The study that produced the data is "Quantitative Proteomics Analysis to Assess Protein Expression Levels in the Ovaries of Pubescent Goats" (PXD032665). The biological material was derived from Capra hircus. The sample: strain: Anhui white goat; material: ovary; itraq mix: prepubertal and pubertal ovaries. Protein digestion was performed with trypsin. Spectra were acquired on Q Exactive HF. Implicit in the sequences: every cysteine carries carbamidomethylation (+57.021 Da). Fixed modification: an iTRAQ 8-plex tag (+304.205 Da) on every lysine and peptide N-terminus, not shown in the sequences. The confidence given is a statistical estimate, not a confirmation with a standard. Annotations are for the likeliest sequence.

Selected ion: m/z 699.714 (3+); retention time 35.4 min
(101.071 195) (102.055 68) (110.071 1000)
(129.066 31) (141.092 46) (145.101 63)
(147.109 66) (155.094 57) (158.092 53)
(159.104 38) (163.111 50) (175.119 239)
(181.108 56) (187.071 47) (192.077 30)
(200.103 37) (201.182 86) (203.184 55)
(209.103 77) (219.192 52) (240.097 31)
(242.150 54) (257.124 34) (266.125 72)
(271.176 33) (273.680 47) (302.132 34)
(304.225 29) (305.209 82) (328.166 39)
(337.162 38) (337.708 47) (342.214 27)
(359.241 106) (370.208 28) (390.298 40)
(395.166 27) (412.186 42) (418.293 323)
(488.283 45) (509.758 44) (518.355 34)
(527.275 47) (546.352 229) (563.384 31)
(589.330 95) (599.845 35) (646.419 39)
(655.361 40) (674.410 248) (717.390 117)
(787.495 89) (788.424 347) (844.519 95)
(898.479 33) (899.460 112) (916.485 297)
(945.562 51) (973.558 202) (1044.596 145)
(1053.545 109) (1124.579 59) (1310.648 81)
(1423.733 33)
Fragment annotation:
- 175.119: y1+
- 359.241: y3+
- 488.283: y4+
- 589.330: y5+
- 717.390: y6+
- 788.424: y7+
- 916.485: y8+
- 1053.545: y9+
- 527.275: y9++
- 1124.579: y10+
- 1310.648: y12+
- 1423.733: y13+
- 418.293: b1+
- 546.352: b2+
- 674.410: b3+
- 787.495: b4+
- 844.519: b5+
- 973.558: b6+
- 1044.596: b7+
- 655.361: b9++
- 158.092: y1-NH3+
- 271.176: y2-NH3+
- 342.214: y3-NH3+
- 898.479: y8-H2O+
- 899.460: y8-NH3+
- 390.298: a1+
- 518.355: a2+
- 646.419: a3+
- 945.562: a6+
- 181.108: internal-AH-CO
- 187.071: internal-GE
- 200.103: internal-QA
- 209.103: internal-AH
- 242.150: internal-QL
- 257.124: internal-QQ
- 266.125: internal-HQ
- 302.132: internal-TEA
- 337.162: internal-AHQ
- 370.208: internal-QQL
- 395.166: internal-GEAH
- 101.071: imm(Q)
- 102.055: imm(E)
- 110.071: imm(H)
Proposed sequence: LQQLGEAHQAQTEALR
How sure: 99%
Modified residues: only the fixed ones; Molecular formula: C82[13C]7H149N28[15N]O29; Cleavages seen: 14 of 15; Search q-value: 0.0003; Observed mass: 2096.120 Da; Residues the ladder does not order: A14-L15